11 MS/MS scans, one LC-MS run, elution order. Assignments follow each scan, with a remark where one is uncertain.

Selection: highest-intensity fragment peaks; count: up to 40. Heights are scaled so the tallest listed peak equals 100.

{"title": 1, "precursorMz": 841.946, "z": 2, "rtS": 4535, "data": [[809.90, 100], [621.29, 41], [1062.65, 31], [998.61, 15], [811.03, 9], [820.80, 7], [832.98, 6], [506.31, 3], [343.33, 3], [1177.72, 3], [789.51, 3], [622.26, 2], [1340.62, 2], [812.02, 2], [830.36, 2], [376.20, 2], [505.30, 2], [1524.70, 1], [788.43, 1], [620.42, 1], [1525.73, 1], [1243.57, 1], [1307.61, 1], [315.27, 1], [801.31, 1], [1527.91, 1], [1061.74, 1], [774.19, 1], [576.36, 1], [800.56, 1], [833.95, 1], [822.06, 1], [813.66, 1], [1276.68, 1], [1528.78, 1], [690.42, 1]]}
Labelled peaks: 505.30 -> y2, 576.36 -> y3, 1062.65 -> y8, 1177.72 -> y9, 1340.62 -> y10, 343.33 -> b1, 506.31 -> b2, 621.29 -> b3, 789.51 -> b5, 1307.61 -> b10, 832.98 -> precursor-H2O++, 622.26 -> b3 isotope
Top candidate: (+229.16)-IYDPAGM(+15.99)NAEK(+229.16)
Match probability: 99%
Formula: C68[13C]8H121N15[15N]2O23S

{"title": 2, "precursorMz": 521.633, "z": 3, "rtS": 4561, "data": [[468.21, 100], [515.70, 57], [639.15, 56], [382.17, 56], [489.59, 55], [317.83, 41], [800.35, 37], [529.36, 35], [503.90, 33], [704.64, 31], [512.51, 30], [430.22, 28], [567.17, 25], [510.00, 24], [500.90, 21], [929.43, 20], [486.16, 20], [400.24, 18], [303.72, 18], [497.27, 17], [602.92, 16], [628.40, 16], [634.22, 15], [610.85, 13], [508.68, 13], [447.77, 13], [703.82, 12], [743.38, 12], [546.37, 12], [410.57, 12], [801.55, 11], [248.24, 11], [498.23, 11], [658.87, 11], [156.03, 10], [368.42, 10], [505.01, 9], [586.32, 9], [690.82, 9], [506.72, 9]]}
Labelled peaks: 430.22 -> y4, 529.36 -> y5, 628.40 -> y6, 743.38 -> y7, 800.35 -> y8, 929.43 -> y9, 610.85 -> y12++, 400.24 -> b2, 497.27 -> b3, 634.22 -> b4, 317.83 -> b4++, 410.57 -> b6++, 468.21 -> b7++, 567.17 -> b9++, 602.92 -> b10++, 508.68 -> b8-H2O++, 382.17 -> b5++ or b2-H2O, 515.70 -> precursor-H2O+++
Top candidate: (+229.16)-LGPHQ(+0.98)GDVVALAR
Match probability: 99%
Formula: C66[13C]4H116N19[15N]O20

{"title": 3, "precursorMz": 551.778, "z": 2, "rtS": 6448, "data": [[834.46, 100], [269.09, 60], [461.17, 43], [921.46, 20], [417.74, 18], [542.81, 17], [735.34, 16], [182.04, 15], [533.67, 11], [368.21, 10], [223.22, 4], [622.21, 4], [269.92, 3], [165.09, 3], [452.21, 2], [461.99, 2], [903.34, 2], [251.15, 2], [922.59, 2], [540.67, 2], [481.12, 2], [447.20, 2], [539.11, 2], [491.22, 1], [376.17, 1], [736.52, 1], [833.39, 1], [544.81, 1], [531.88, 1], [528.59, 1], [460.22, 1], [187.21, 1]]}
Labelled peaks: 182.04 -> y1, 269.09 -> y2, 368.21 -> y3, 491.22 -> b2, 622.21 -> b3, 735.34 -> b4, 834.46 -> b5, 921.46 -> b6, 165.09 -> y1-NH3, 903.34 -> b6-H2O, 542.81 -> precursor-H2O++, 736.52 -> b4 isotope, 922.59 -> b6 isotope
Top candidate: (+229.16)-TC(+57.02)MLVSY
Match probability: 99%
Formula: C45[13C]4H80N9[15N]O14S2

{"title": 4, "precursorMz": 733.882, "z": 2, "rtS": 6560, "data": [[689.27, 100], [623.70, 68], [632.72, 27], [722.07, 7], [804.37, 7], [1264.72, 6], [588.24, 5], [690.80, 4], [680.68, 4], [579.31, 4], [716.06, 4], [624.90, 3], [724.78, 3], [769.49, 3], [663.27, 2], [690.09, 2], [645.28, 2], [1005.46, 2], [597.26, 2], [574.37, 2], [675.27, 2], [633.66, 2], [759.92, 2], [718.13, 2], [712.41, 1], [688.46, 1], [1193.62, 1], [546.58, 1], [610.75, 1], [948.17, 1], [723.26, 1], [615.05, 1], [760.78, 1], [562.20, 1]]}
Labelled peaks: 804.37 -> b5, 1005.46 -> b7, 1264.72 -> b10, 645.28 -> y7-H2O, 724.78 -> precursor-H2O++
Top candidate: (+229.16)-AVC(+57.02)MISNSTAIA
Match probability: 90%
Formula: C58[13C]4H108N15[15N]O20S2

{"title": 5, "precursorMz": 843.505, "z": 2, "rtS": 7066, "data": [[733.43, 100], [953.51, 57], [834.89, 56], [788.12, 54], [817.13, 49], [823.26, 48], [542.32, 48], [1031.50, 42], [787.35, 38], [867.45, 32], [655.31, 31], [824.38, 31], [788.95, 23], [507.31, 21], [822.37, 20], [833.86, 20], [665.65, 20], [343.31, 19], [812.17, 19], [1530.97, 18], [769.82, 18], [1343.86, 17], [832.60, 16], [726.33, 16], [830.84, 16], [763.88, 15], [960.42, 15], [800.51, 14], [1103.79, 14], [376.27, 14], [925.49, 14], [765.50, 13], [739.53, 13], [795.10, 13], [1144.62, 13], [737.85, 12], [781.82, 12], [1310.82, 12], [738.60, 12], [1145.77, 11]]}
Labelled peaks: 376.27 -> y1, 507.31 -> y2, 733.43 -> y4, 960.42 -> y6, 1031.50 -> y7, 1144.62 -> y8, 1343.86 -> y10, 343.31 -> b1, 542.32 -> b3, 655.31 -> b4, 726.33 -> b5, 953.51 -> b7, 1310.82 -> b10, 822.37 -> b6-H2O, 925.49 -> a7, 834.89 -> precursor-H2O++, 1145.77 -> y8 isotope
Top candidate: (+229.16)-LAQIANLPQ(+0.98)MK(+229.16)
Match probability: 95%
Formula: C70[13C]8H134N16[15N]2O20S

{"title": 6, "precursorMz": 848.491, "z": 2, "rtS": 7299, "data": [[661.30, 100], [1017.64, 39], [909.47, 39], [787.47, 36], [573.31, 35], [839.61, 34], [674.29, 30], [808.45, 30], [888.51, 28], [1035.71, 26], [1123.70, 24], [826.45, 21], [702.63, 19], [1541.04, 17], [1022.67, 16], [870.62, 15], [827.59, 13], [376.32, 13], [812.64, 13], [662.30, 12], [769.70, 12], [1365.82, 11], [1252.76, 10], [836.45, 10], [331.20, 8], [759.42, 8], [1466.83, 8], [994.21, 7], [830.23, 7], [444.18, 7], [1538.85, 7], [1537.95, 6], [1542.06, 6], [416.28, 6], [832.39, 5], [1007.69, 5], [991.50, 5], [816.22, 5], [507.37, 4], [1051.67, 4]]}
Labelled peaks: 376.32 -> y1, 507.37 -> y2, 661.30 -> y4, 808.45 -> y5, 909.47 -> y6, 1022.67 -> y7, 1123.70 -> y8, 1252.76 -> y9, 1365.82 -> y10, 331.20 -> b1, 444.18 -> b2, 573.31 -> b3, 674.29 -> b4, 787.47 -> b5, 888.51 -> b6, 1035.71 -> b7, 870.62 -> b6-H2O, 1017.64 -> b7-H2O, 416.28 -> a2, 759.42 -> a5, 1007.69 -> a7, 839.61 -> precursor-H2O++, 662.30 -> y4 isotope
Top candidate: (+229.16)-TLETITFPGMK(+229.16)
Match probability: 99%
Formula: C72[13C]8H132N14[15N]2O21S

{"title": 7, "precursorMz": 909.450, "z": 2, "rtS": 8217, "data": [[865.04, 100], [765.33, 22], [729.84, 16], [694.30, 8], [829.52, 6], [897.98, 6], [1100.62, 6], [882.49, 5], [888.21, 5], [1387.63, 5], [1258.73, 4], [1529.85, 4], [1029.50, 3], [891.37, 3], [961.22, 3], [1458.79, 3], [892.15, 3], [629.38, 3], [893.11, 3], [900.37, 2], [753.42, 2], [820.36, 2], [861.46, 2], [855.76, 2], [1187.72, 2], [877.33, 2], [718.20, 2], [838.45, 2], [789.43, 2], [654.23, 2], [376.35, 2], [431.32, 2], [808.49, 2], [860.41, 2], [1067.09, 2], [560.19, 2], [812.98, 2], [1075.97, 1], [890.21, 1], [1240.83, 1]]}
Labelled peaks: 431.32 -> y5, 753.42 -> b5, 882.49 -> b6, 1029.50 -> b7, 1100.62 -> b8, 1187.72 -> b9, 1258.73 -> b10, 1387.63 -> b11, 1458.79 -> b12, 1529.85 -> b13
Top candidate: (+229.16)-GFGYVEFASAEAAQAA
Match probability: 90%
Formula: C80[13C]4H121N18[15N]O26

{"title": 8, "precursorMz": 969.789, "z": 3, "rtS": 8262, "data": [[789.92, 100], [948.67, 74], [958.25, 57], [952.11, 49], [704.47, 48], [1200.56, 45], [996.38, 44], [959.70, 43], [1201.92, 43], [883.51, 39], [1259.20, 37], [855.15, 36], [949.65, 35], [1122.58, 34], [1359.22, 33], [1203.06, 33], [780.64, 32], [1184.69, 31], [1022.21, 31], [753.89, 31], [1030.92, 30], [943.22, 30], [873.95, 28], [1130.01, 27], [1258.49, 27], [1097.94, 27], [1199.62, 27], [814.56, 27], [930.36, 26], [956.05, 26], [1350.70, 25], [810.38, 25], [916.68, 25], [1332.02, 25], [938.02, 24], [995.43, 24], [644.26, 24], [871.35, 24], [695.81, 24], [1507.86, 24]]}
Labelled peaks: 995.43 -> y8, 1199.62 -> y10, 644.26 -> b3, 1350.70 -> b10, 753.89 -> b12++, 855.15 -> b14++, 883.51 -> b15++, 1030.92 -> b17++, 780.64 -> b13-H2O++
Top candidate: (+229.16)-WEVNN(+0.98)FTTGAGVAMGM(+15.99)FNTEESIR
Match probability: 30%
Close rivals: (+229.16)-WEVN(+0.98)NFTTGAGVAMGM(+15.99)FNTEESIR (prob. 25%); none of these (prob. 45%)
The site of the modification is ambiguous.

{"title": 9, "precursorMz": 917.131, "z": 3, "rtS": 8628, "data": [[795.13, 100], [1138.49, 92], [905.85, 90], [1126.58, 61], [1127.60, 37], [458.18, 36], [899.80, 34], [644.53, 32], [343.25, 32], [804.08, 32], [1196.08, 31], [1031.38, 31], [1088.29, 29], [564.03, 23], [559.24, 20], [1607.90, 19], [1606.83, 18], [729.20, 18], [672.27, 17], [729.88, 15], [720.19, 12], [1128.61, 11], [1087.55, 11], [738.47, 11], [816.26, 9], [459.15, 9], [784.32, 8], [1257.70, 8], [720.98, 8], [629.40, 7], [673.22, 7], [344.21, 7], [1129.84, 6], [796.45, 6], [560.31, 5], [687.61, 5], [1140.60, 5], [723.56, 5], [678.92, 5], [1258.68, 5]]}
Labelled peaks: 458.18 -> y4, 559.24 -> y5, 672.27 -> y6, 1126.58 -> y10, 564.03 -> y10++, 816.26 -> b5, 1140.60 -> b8, 644.53 -> b9++, 738.47 -> b11++, 678.92 -> y12-H2O++, 729.20 -> b11-H2O++, 343.25 -> b1 or y3, 459.15 -> y4 isotope, 560.31 -> y5 isotope, 673.22 -> y6 isotope, 1127.60 -> y10 isotope
Top candidate: (+229.16)-LPESC(+57.02)PLNFSTM(+15.99)PEEVLTDPAR at M+1
Match probability: 85%
Close rivals: none of these (prob. 15%)
Formula: C116[13C]4H191N28[15N]O40S2

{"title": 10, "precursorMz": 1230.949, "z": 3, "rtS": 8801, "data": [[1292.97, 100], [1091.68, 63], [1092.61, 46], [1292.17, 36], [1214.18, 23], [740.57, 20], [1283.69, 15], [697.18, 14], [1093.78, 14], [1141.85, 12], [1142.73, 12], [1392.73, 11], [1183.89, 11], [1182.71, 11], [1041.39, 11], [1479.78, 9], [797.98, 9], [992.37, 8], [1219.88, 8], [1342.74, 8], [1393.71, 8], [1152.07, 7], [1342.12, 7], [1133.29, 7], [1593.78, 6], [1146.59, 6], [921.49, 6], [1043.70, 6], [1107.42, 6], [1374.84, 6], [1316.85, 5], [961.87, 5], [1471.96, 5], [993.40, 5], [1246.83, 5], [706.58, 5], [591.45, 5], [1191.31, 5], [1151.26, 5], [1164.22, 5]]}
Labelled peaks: 706.58 -> y5, 921.49 -> y7, 1182.71 -> y9, 1392.73 -> y11, 697.18 -> y11++, 1479.78 -> y12, 740.57 -> y12++, 1593.78 -> y13, 961.87 -> y16++, 1292.17 -> y22++, 1342.12 -> y23++, 1374.84 -> y11-H2O, 1141.85 -> y20-H2O++, 1393.71 -> y11 isotope
Top candidate: (+229.16)-YLLNGAM(+15.99)VPWSGAYDNVNSPIC(+57.02)TSQDASGK(+229.16) at M+1
Match probability: 65%
Close rivals: (+229.16)-YLLN(+0.98)GAM(+15.99)VPWSGAYDNVNSPIC(+57.02)TSQDASGK(+229.16) (prob. 10%); (+229.16)-YLLNGAM(+15.99)VPWSGAYDN(+0.98)VNSPIC(+57.02)TSQDASGK(+229.16) (prob. 5%); none of these (prob. 20%)
A deamidated peptide is hard to tell from a heavier isotope of the unmodified one.

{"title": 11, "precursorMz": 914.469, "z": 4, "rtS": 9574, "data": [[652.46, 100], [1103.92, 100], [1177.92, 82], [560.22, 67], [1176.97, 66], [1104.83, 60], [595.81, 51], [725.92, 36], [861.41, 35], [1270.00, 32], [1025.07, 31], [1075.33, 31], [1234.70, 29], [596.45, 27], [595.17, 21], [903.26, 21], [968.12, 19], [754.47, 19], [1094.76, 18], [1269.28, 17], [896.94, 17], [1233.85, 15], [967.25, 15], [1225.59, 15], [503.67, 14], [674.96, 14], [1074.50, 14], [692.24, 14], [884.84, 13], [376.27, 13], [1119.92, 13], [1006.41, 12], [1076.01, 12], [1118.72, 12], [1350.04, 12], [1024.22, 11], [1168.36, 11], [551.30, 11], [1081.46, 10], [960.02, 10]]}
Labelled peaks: 967.25 -> y17++, 1024.22 -> y18++, 1074.50 -> y19++, 1176.97 -> y21++, 692.24 -> b4, 1006.41 -> b7, 595.81 -> b9++, 652.46 -> b10++, 725.92 -> b11++, 754.47 -> b12++, 1350.04 -> b23++, 861.41 -> b6-NH3
Top candidate: (+229.16)-DSPYGQ(+0.98)QLAIFGTNPTEIAHLVDPLANQVC(+57.02)R
Match probability: 45%
Close rivals: (+229.16)-DSPYGQQ(+0.98)LAIFGTNPTEIAHLVDPLANQVC(+57.02)R (prob. 40%); none of these (prob. 15%)
The site of the modification is ambiguous.

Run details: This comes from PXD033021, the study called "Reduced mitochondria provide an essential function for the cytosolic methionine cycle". Organism(s): Paratrimastix pyriformis. The study maps the subcellular proteome of the free-living anaerobic flagellate Paratrimastix pyriformis, which has reduced mitochondria, using LOPIT. Differential centrifugation fractions were TMT-labelled, pooled into one multiplex and split into high-pH reversed-phase fractions, to assign proteins to organelles including those of one-carbon folate metabolism. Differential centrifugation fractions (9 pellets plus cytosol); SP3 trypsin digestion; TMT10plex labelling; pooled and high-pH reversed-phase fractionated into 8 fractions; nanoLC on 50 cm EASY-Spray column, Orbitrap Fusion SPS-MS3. Sample conditions: material: cells; tmt channels: differential centrifugation subcellular fractions (LOPIT). The sample was digested using trypsin. The fragmentation method was CID, and the measurements were made on Orbitrap Fusion. Low-resolution MS/MS; allow 0.5 m/z on fragment masses.